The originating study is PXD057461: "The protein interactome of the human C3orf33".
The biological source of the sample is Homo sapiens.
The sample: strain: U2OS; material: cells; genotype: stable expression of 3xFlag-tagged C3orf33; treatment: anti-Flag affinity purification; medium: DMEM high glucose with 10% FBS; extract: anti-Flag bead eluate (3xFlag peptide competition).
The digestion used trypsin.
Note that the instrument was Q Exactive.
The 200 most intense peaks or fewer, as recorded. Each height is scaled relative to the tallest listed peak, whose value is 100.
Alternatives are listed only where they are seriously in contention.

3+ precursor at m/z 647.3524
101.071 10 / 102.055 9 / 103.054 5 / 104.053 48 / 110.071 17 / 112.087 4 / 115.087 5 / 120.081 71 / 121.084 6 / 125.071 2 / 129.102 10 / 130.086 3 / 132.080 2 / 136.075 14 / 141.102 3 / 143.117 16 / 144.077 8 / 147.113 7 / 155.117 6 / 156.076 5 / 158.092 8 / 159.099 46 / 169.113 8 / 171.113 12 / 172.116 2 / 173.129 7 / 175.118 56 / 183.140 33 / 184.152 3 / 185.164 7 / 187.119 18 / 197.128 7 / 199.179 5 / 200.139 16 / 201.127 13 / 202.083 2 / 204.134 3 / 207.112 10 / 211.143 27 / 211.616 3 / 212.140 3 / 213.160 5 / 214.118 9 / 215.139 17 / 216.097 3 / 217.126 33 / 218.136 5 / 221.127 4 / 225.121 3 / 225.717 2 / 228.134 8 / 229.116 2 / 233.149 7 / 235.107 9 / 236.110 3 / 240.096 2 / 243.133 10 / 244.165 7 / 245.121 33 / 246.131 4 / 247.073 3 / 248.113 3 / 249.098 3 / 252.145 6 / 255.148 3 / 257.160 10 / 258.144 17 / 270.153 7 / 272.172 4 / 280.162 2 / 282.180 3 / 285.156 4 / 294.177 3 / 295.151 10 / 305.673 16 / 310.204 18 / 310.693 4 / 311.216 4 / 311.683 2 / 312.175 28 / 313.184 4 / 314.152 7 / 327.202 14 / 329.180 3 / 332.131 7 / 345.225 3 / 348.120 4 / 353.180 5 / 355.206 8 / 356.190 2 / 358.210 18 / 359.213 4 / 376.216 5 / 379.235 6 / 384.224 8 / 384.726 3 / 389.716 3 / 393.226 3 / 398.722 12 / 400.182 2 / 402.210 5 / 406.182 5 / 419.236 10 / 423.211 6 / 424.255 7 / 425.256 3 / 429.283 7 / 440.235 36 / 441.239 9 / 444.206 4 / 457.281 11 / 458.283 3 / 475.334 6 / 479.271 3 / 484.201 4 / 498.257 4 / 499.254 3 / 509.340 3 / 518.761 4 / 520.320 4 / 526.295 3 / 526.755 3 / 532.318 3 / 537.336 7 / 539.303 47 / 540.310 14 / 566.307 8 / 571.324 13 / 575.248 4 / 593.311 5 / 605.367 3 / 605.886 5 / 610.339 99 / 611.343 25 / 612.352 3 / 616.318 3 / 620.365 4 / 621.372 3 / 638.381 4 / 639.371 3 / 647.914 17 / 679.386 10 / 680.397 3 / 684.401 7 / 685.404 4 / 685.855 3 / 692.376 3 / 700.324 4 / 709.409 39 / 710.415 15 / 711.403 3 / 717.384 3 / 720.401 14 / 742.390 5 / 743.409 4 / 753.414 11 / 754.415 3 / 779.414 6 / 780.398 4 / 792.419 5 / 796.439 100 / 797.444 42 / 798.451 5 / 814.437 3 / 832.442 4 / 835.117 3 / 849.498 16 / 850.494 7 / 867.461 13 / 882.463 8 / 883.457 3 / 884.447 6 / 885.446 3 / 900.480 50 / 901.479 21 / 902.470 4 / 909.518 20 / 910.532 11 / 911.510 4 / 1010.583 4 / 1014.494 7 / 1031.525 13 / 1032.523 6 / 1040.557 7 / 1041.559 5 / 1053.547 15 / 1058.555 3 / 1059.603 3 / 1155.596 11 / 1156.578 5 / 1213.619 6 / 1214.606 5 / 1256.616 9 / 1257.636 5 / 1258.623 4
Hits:
* FPLVNLTDMLSVAVQHR | 98%
Elemental formula: C87H142N24O24S
Error: +0.2 ppm
Intensity explained: 60%
Protein match: Focadhesin (FOCAD, Q5VW36)
Location: 1595-1611
Precursor neutral mass: 1939.035 Da
Residues the ladder does not order: F1-L3
Peak annotations:
  175.118 y1 +R
  312.175 y2 +H
  440.235 y3 +Q
  539.303 y4 +V
  270.153 y4(2+)
  610.339 y5 +A
  305.673 y5(2+)
  709.409 y6 +V
  355.206 y6(2+)
  796.439 y7 +S
  398.722 y7(2+)
  909.518 y8 +L
  1040.557 y9 +M
  1155.596 y10 +D
  1256.616 y11 +T
  742.390 y13(2+) +NL
  358.210 b3 +FPL
  457.281 b4 +V
  571.324 b5 +N
  684.401 b6 +L
  900.480 b8 +TD
  1031.525 b9 +M
  158.092 y1-17
  295.151 y2-17
  423.211 y3-17
  593.311 y5-17
  692.376 y6-17
  779.414 y7-17
  389.716 y7-18(2+)
  882.463 b8-18
  1014.494 b9-17
  1213.619 b11-18
  1214.606 b11-17
  429.283 a4
  143.117 int(VA-28)
  171.113 int(VA)
  185.164 int(LV-28)
  197.128 int(LT-18)
  200.139 int(NL-28)
  211.143 int(PL)
  213.160 int(LV)
  214.118 int(VN)
  215.139 int(LT)
  228.134 int(NL)
  247.073 int(DM)
  258.144 int(SVA)
  327.202 int(LVN)
  329.180 int(NLT)
  348.120 int(TDM)
  424.255 int(PLVN)
  444.206 int(NLTD)
  537.336 int(PLVNL)
  638.381 int(PLVNLT)
  101.071 imm(Q)
  104.053 imm(M)
  110.071 imm(H)
  112.087 imm(R-17)
  120.081 imm(F)
  121.084 imm(F)+i
  172.116 int(VA)+i
  359.213 b3+i
  425.256 int(PLVN)+i
  441.239 y3+i
  458.283 b4+i
  540.310 y4+i
  611.343 y5+i
  612.352 y5+2i
  685.404 b6+i
  710.415 y6+i
  797.444 y7+i
  798.451 y7+2i
  901.479 b8+i
  1032.523 b9+i
  1041.559 y9+i
Looks chimeric with: LEWFSTLFPR (2+, m/z 648.34): b2 243.133, y2 272.172, y3 419.236, y4 532.318, y6 720.401, y8 1053.547